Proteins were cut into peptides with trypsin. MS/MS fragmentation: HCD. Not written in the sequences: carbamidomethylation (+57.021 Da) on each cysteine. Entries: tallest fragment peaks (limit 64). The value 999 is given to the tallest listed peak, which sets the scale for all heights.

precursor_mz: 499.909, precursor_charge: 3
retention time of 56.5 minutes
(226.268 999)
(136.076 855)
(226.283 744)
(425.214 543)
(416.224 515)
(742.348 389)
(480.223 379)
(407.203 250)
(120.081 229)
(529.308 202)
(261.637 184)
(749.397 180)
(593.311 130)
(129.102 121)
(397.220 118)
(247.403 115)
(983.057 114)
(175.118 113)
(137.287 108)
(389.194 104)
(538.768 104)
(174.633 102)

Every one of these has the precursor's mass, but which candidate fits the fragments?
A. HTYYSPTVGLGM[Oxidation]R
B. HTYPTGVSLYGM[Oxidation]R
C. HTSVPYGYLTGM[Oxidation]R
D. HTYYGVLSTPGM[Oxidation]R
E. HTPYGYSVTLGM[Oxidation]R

Answer: C, HTSVPYGYLTGM[Oxidation]R.

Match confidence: 99%
Ion assignments: imm. Y (136.076), b4+ (425.214), y4-CH4SO+ (416.224), b7+ (742.348), y4+ (480.223), y7++ (407.203), y5-CH4SO+ (529.308), b5++ (261.637), y7-CH4SO+ (749.397), y5+ (593.311), a4+ (397.220), y1+ (175.118)